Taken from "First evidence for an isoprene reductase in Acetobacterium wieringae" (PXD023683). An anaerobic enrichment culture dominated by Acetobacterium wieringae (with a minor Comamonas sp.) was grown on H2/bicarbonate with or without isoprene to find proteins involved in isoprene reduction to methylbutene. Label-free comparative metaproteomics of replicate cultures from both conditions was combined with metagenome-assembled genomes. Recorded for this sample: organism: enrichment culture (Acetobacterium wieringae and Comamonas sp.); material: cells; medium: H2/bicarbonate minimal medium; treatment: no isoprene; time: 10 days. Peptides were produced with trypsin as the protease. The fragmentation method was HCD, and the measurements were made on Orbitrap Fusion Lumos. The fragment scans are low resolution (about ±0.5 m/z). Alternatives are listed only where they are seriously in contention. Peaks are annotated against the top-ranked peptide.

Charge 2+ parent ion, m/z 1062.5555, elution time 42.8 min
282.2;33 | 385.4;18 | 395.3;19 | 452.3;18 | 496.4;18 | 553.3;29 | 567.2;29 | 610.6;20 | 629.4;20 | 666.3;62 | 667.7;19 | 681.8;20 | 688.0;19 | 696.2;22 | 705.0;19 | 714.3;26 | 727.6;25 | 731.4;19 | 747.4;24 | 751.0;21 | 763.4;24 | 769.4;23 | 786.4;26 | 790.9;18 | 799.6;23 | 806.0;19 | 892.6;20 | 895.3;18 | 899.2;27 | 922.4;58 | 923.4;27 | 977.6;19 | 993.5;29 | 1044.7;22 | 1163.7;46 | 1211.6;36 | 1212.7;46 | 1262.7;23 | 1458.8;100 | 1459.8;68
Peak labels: {"553.3": "b6", "666.3": "b7", "696.2": "y5", "763.4": "b8", "786.4": "y14(2+)", "922.4": "y7", "923.4": "y7 isotope", "993.5": "y8", "1163.7": "y10", "1262.7": "y11", "1458.8": "y13", "1459.8": "y13 isotope"}
Potential peptides:
  GVDPALLPVVGIAPEWM(ox)SEK | very likely
Modifications: oxidation on M17
Calculated mass: 2123.0973 Da
Error: -0.4 ppm
Share of listed intensity explained: 44%
Order taken from the database: G1-L6, G11-I12, P14-E15, W16-K20